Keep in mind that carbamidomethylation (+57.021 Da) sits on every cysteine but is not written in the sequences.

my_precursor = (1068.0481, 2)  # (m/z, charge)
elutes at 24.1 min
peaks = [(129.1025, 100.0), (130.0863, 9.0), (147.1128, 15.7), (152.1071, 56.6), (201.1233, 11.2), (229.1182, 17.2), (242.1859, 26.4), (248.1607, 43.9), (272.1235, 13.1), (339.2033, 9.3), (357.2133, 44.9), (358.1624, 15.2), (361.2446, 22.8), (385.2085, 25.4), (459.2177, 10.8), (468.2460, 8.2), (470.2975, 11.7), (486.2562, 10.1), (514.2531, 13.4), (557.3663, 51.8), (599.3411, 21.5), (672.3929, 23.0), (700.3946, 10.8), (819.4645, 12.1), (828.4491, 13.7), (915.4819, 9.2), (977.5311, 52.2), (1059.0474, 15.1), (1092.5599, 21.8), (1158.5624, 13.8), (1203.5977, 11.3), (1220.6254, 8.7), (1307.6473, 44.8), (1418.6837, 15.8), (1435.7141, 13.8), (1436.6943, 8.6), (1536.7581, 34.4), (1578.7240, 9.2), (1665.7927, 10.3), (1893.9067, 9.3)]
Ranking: {"LKDLETQSQDGTFDK[Crotonyl]LTK": "confident, 99%"}
Calculated mass: 2134.0794 Da
Backbone bonds with an ion: 15 of 17
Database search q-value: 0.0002
Protein: Small ribosomal subunit protein uS2 (rpsB, P0A7V2)
Residues: 114-131
Precursor neutral mass: 2134.082 Da
Peak annotations:
* 129.10 = y1-H2O
* 130.09 = y1-NH3
* 147.11 = y1
* 201.12 = DL-CO internal
* 229.12 = DL internal
* 242.19 = b2
* 248.16 = y2
* 339.20 = b3-H2O
* 357.21 = b3
* 358.16 = DLE internal
* 361.24 = y3
* 470.30 = b4
* 486.26 = KDLE internal
* 557.37 = y4
* 599.34 = b5
* 672.39 = y5
* 700.39 = b6
* 819.46 = y6
* 828.45 = b7
* 915.48 = b8
* 977.53 = y8
* 1059.05 = parent-H2O(2+)
* 1092.56 = y9
* 1158.56 = b10
* 1203.60 = y10-NH3
* 1220.63 = y10
* 1307.65 = y11
* 1418.68 = y12-NH3
* 1435.71 = y12
* 1536.76 = y13
* 1578.72 = b14
* 1665.79 = y14
* 1893.91 = y16

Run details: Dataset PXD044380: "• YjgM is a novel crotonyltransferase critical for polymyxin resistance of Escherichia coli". The material is from Escherichia coli. The sample: material: whole-cell protein; genotype: wild type; extract: crotonyl-lysine peptide enrichment. The sample was digested using trypsin. The instrument was Q Exactive, and the fragmentation method was HCD.